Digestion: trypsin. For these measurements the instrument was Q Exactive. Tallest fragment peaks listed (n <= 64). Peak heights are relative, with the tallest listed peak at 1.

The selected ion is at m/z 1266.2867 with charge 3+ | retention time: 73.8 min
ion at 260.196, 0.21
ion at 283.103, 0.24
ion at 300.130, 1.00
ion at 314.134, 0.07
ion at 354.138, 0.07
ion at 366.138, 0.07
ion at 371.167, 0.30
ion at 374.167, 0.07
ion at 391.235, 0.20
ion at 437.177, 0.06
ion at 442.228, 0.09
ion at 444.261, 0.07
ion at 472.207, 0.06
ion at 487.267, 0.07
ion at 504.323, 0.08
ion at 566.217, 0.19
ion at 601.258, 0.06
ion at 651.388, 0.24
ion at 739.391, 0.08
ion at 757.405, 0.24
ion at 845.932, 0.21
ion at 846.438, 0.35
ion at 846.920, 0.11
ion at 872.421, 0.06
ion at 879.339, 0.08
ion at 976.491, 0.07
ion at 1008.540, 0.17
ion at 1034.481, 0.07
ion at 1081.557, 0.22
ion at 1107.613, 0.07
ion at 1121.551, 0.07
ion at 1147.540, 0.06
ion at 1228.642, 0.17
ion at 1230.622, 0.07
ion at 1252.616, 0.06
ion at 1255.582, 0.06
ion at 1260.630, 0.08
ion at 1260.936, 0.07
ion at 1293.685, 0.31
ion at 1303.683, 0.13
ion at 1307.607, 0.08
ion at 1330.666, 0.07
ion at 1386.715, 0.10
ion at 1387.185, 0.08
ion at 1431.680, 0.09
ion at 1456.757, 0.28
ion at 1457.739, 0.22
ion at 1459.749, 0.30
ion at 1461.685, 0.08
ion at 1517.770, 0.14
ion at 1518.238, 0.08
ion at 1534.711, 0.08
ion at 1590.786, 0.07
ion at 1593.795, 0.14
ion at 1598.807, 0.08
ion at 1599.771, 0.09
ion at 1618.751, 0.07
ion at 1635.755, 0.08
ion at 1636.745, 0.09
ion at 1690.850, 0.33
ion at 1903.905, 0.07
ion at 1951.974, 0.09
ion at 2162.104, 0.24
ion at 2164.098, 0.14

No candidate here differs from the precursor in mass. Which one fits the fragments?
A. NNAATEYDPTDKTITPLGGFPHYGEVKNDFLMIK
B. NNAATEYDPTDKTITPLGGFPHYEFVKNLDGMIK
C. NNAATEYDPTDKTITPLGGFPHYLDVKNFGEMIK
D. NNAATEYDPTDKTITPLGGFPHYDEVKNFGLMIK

The peptide is NNAATEYDPTDKTITPLGGFPHYGEVKNDFLMIK (A).

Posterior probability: 99%
Marked peaks: 260.196 (y2) | 391.235 (y3) | 504.323 (y4) | 651.388 (y5) | 1008.540 (y8) | 1107.613 (y9) | 1293.685 (y11) | 1456.757 (y12) | 1593.795 (y13) | 1690.850 (y14) | 845.932 (y14^2) | 1951.974 (y17) | 976.491 (y17^2) | 2162.104 (y19) | 1081.557 (y19^2) | 1459.749 (y26^2) | 1598.807 (y28^2) | 300.130 (b3) | 371.167 (b4) | 472.207 (b5) | 601.258 (b6) | 879.339 (b8) | 1534.711 (b14) | 1635.755 (b15) | 1230.622 (y22-NH3^2) | 283.103 (b3-NH3) | 354.138 (b4-NH3) | 1618.751 (b15-NH3) | 1260.630 (p-NH3^3) | 314.134 (DPT internal) | 442.228 (PTDK internal) | 846.438 (y14^2+i) | 1636.745 (b15+i)